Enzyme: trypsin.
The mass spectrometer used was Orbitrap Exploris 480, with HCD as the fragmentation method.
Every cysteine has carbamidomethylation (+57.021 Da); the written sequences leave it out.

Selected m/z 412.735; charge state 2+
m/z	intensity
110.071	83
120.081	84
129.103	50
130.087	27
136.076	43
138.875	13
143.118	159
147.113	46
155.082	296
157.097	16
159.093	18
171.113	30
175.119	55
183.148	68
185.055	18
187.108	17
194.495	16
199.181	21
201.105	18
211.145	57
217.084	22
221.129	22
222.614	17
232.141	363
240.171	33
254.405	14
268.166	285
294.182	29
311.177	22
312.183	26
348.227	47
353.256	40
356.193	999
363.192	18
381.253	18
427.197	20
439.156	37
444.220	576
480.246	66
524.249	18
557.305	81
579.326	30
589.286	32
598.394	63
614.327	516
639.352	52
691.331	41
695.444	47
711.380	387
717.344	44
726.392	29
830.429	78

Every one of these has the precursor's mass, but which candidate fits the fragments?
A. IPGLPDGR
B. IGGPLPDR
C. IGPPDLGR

Option A.

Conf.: confident, 99%
Annotation: 143.118 -> internal GL-CO | 155.082 -> internal PG | 171.113 -> internal GL | 175.119 -> y1 | 183.148 -> a2 | 211.145 -> b2 | 222.614 -> y4++ | 232.141 -> y2 | 240.171 -> a3 | 268.166 -> b3 | 353.256 -> a4 | 356.193 -> y7++ | 381.253 -> b4 | 427.197 -> y4-NH3 | 444.220 -> y4 | 480.246 -> internal PGLPD | 557.305 -> y5 | 614.327 -> y6 | 711.380 -> y7